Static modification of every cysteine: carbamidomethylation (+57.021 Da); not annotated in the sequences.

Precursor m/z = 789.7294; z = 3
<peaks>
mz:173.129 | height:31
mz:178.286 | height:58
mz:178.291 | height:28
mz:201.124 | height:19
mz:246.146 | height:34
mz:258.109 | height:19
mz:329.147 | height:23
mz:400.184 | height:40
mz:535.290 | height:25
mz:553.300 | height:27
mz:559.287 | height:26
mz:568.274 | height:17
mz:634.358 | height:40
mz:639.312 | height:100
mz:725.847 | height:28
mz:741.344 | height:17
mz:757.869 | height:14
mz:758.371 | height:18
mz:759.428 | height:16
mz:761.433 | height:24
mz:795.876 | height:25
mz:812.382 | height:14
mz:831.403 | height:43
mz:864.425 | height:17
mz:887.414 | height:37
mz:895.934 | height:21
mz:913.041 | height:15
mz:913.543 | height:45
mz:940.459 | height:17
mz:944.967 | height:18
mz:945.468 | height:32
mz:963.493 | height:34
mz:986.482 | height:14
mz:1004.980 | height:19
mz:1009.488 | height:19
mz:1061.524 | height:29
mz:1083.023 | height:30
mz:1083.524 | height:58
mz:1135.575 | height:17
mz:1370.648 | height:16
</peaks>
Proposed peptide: AAGEAPAAPQVTAEDASASLAELLN, probability 90%
Modifications: none | Molecular formula: C100H163N27O39 | Calculated mass: 2366.1601 Da | Bonds covered: 9 of 24 | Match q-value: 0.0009 | Taxon: Escherichia coli
Annotated peaks:
b8 639.31
b5 400.18
y2 246.15
b11 963.49
b4 329.15
internal-AGE 258.11
b10 864.43
b13 1135.58
b7 568.27
y7 759.43

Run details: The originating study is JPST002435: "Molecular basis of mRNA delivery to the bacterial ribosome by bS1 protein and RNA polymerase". The origin of the sample is Escherichia coli. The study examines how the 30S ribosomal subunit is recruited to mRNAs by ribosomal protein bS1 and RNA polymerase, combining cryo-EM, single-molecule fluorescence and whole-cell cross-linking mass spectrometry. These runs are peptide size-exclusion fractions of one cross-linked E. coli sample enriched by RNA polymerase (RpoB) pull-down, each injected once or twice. Digestion: trypsin. Measured on Orbitrap Fusion Lumos (HCD).